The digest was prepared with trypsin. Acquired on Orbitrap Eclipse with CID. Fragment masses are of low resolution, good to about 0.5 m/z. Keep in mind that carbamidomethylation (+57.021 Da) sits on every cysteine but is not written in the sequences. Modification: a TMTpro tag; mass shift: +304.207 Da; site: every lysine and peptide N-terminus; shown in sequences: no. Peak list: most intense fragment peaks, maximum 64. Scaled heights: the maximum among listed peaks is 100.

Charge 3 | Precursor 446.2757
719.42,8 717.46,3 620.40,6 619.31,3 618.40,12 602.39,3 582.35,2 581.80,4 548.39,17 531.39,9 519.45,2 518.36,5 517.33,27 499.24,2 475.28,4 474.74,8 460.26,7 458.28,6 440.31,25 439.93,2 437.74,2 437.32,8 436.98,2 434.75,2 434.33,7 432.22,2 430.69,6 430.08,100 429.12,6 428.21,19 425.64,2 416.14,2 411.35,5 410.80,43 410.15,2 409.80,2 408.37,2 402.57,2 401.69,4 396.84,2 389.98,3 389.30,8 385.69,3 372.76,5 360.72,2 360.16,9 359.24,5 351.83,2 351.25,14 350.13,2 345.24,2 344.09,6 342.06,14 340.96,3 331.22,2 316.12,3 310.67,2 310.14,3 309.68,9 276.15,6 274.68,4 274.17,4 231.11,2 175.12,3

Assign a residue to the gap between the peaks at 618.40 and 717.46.
The gap is 99.06, which matches valine (V), residue mass 99.07.

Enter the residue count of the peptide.
The peptide is 10 residues long.

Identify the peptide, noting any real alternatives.
- TITVTGALTR, probability 99%

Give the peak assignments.
175.12 = y1, 276.15 = y2, 309.68 = y6(2+), 359.24 = y7(2+), 389.30 = y3, 409.80 = y8(2+), 410.80 = b5(2+), 430.08 = b6-H2O(2+), 440.31 = parent-H2O(3+), 460.26 = y4, 517.33 = y5, 518.36 = y5 13C, 531.39 = b8(2+), 602.39 = b3-H2O, 618.40 = y6, 619.31 = y6 13C, 620.40 = b3, 717.46 = y7, 719.42 = b4

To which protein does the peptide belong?
Calcium-binding protein (KY5_3621c, A0A291QAC4), residues 190 to 199.

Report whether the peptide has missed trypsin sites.
None present.

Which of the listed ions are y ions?
y1, y2, y3, y4, y5, y6, y7 and y8.